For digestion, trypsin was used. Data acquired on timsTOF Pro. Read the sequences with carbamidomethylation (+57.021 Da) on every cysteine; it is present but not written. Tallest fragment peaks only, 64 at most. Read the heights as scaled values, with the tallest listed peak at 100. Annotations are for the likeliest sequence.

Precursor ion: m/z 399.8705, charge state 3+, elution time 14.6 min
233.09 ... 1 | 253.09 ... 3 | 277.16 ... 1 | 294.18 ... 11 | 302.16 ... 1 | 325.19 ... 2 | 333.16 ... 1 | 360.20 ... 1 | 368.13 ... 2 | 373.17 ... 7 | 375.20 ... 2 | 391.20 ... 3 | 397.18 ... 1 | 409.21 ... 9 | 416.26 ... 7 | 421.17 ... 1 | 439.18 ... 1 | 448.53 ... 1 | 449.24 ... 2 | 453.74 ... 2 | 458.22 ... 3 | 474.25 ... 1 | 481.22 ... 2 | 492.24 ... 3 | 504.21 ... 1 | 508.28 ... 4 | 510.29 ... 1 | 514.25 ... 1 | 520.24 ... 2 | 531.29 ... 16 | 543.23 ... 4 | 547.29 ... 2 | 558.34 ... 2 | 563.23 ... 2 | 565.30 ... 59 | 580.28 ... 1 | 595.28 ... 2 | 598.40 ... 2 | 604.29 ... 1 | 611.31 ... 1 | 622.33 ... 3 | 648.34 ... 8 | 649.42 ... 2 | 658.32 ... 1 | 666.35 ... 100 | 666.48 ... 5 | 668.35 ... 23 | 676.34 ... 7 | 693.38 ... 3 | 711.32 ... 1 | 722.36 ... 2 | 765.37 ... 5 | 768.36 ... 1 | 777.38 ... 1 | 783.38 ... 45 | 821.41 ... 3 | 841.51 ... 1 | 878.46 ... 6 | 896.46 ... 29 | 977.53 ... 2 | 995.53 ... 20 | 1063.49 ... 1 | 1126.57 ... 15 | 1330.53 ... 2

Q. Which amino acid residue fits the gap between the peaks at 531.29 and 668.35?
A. The separation is 137.06, consistent with histidine (H) at residue mass 137.06.

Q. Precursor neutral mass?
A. It is 1196.590 Da, since (m/z − 1.00728) × 3 gives that value.

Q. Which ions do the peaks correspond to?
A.
- b3+, 302.16
- y3+, 416.26
- y4-NH3+, 514.25
- y4+, 531.29
- y5+, 668.35
- y6-H2O+, 765.37
- y6+, 783.38
- y7-H2O+, 878.46
- y7+, 896.46
- y8-H2O+, 977.53
- y8+, 995.53
- y9+, 1126.57

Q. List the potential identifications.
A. AMVLDHDLQR
Confidence in the match: fairly confident